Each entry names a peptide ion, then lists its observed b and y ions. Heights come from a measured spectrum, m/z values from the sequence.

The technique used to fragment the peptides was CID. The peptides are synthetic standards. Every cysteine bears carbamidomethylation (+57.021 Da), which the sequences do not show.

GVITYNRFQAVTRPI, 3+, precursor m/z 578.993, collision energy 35
<peaks>
	951.5047   1 b8+
	804.4363   2 b7+
	789.9412   34 y13++
	784.4676   5 y7+
	753.9124   7 b13++
	733.3992   100 y12++
	682.8753   26 y11++
	675.8619   3 b12++
	656.4090   14 y6+
	625.3380   5 b11++
	601.3436   18 y10++
	585.3719   7 y5+
	544.3222   4 y9++
	540.2853   10 b9++
	534.2922   2 b5+
	486.3035   9 y4+
	476.2560   2 b8++
	466.2716   3 y8++
	402.7218   2 b7++
	392.7374   1 y7++
	385.2558   2 y3+
	371.2289   6 b4+
	270.1812   5 b3+
	229.1547   1 y2+
</peaks>

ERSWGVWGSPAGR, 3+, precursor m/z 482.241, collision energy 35
<peaks>
	1045.4850   2 b9+
	901.4315   4 b7+
	730.3631   23 y7+
	715.3522   88 b6+
	658.3364   9 y12++
	635.8018   5 b12++
	616.2838   11 b5+
	607.2911   11 b11++
	571.7725   4 b10++
	559.2623   4 b4+
	544.2838   61 y6+
	523.2462   43 b9++
	487.2623   14 y5+
	451.2194   93 b7++
	443.7301   7 y9++
	415.2194   5 y8++
	400.2303   48 y4+
	365.6852   100 y7++
	358.1797   39 b6++
	303.1775   7 y3+
	272.6455   5 y6++
	244.1348   11 y5++
	200.6188   7 y4++
	187.0951   5 b3++
	175.1190   4 y1+
</peaks>

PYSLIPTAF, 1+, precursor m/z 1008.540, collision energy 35
<peaks>
	843.4611   49 b8+
	772.4240   5 b7+
	748.4240   2 y7+
	671.3763   4 b6+
	574.3235   100 b5+
	548.3079   8 y5+
	461.2395   34 b4+
	435.2238   55 y4+
	348.1554   12 b3+
</peaks>

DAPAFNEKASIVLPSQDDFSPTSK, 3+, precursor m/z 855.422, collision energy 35
<peaks>
	1420.6954   1 y13+
	1356.7158   23 b13+
	1321.6271   10 y12+
	1243.6317   13 b12+
	1225.1160   2 y23++
	1209.5767   64 b23++
	1208.5430   100 y11+
	1189.5974   2 y22++
	1166.0605   2 b22++
	1144.5634   10 b11+
	1141.0709   1 y21++
	1115.5367   4 b21++
	1111.4902   7 y10+
	1105.5524   5 y20++
	1067.0104   26 b20++
	1031.4792   5 b10+
	1024.4581   12 y9+
	1023.4944   13 b19++
	974.9968   4 y18++
	949.9601   1 b18++
	944.4472   3 b9+
	910.4755   2 y17++
	896.3996   10 y8+
	892.4467   3 b17++
	873.4101   2 b8+
	846.4280   12 y16++
	834.9332   7 b16++
	810.9094   3 y15++
	781.3727   7 y7+
	770.9039   5 b15++
	767.3934   3 y14++
	745.3151   4 b7+
	727.3879   2 b14++
	710.8514   4 y13++
	678.8615   56 b13++
	666.3457   7 y6+
	661.3171   33 y12++
	622.3195   54 b12++
	616.2725   2 b6+
	604.7751   79 y11++
	572.7853   13 b11++
	556.2487   5 y10++
	519.2773   9 y5+
	516.2433   2 b10++
	512.7327   2 y9++
	502.2296   3 b5+
	432.2453   11 y4+
	355.1612   1 b4+
	335.1925   3 y3+
</peaks>

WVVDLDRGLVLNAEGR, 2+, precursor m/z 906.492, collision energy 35
<peaks>
	1637.8646   4 b15+
	1580.8431   22 b14+
	1451.8005   4 b13+
	1380.7634   5 b12+
	1266.7205   9 b11+
	1153.6365   10 b10+
	1084.6222   6 y10+
	1054.5680   8 b9+
	941.4839   1 b8+
	928.5211   27 y9+
	884.4625   13 b7+
	871.4996   7 y8+
	813.4521   4 y15++
	790.9252   1 b14++
	763.9179   6 y14++
	758.4155   10 y7+
	728.3614   4 b6+
	726.4039   2 b13++
	714.3837   5 y13++
	659.3471   14 y6+
	656.8702   100 y12++
	613.3344   2 b5+
	600.3282   3 y11++
	577.3218   3 b10++
	546.2631   6 y5+
	542.8147   56 y10++
	500.2504   2 b4+
	432.2201   3 y4+
	385.2234   2 b3+
	361.1830   1 y3+
	286.1550   2 b2+
</peaks>

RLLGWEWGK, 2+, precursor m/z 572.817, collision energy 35
<peaks>
	998.5207   30 b8+
	988.5251   5 y8+
	941.4992   42 b7+
	875.4410   5 y7+
	762.3569   7 y6+
	755.4199   100 b6+
	705.3355   2 y5+
	626.3773   20 b5+
	519.2562   8 y4+
	499.7640   5 b8++
	440.2980   4 b4+
	390.2136   55 y3+
	383.2765   6 b3+
	270.1924   2 b2+
	204.1343   14 y2+
</peaks>

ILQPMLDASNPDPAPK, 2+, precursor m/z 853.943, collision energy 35
<peaks>
	1480.7101   2 y14+
	1463.7198   9 b14+
	1352.6515   100 y13+
	1295.6300   13 b12+
	1255.5988   2 y12+
	1124.5582   7 y11+
	1083.5503   10 b10+
	1011.4742   20 y10+
	969.5074   5 b9+
	896.4472   11 y9+
	882.4753   4 b8+
	825.4101   14 y8+
	811.4382   7 b7+
	797.4007   3 y15++
	740.8586   39 y14++
	738.3781   12 y7+
	696.4113   12 b6+
	676.8294   23 y13++
	624.3351   19 y6+
	583.3272   3 b5+
	413.2087   3 y8++
	412.2554   17 y4+
	355.2340   14 b3+
	244.1656   2 y2+
</peaks>

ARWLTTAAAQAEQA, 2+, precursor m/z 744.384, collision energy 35
<peaks>
	1270.6538   31 b12+
	1260.6219   4 y12+
	1141.6113   21 b11+
	1074.5426   2 y11+
	1070.5741   46 b10+
	961.4585   10 y10+
	942.5156   38 b9+
	871.4785   40 b8+
	860.4108   8 y9+
	800.4413   25 b7+
	759.3632   6 y8+
	729.4042   17 b6+
	708.8651   18 y13++
	699.8599   100 b13++
	688.3260   23 y7+
	635.8306   21 b12++
	628.3566   15 b5+
	617.2889   25 y6+
	571.3093   6 b11++
	546.2518   20 y5+
	535.7907   4 b10++
	527.3089   19 b4+
	471.7614   5 b9++
	436.2429   1 b8++
	418.1932   14 y4+
	414.2248   12 b3+
	400.7243   4 b7++
	347.1561   5 y3+
	228.1455   1 b2+
	218.1135   3 y2+
</peaks>

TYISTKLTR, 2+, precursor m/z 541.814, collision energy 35
<peaks>
	908.5088   4 b8+
	818.5094   79 y7+
	807.4611   7 b7+
	705.4254   100 y6+
	694.3770   3 b6+
	618.3933   22 y5+
	566.2820   1 b5+
	517.3456   13 y4+
	491.2900   17 y8++
	465.2344   2 b4+
	409.7584   100 y7++
	389.2507   17 y3+
	378.2024   10 b3+
	353.2163   11 y6++
	309.7003   3 y5++
	276.1666   5 y2+
	265.1183   48 b2+
	175.1190   2 y1+
</peaks>

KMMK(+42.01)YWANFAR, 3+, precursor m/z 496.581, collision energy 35
<peaks>
	981.4685   6 b7+
	927.4471   1 y7+
	910.4314   15 b6+
	764.3839   15 y6+
	724.3521   34 b5+
	680.3205   4 y10++
	657.3121   6 b10++
	621.7936   13 b9++
	614.8002   3 y9++
	578.3045   87 y5+
	561.2888   47 b4+
	549.2800   8 y8++
	548.2593   19 b8++
	507.2674   100 y4+
	491.2379   15 b7++
	464.2272   17 y7++
	455.7193   99 b6++
	393.2245   28 y3+
	391.1832   6 b3+
	382.6956   28 y6++
	362.6797   4 b5++
	289.6559   12 y5++
	281.1480   6 b4++
	260.1427   3 b2+
	254.1373   7 y4++
	246.1561   14 y2+
	175.1190   5 y1+
</peaks>

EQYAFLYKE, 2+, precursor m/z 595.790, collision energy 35
<peaks>
	1061.5303   3 y8+
	1043.5197   14 b8+
	933.4716   23 y7+
	915.4247   15 b7+
	770.4083   25 y6+
	752.3614   11 b6+
	699.3712   52 y5+
	639.2773   5 b5+
	552.3028   100 y4+
	531.2687   11 y8++
	522.2635   9 b8++
	492.2089   3 b4+
	467.2395   9 y7++
	439.2187   53 y3+
	421.1718   3 b3+
	350.1892   1 y5++
	276.1554   27 y2+
	258.1085   5 b2+
</peaks>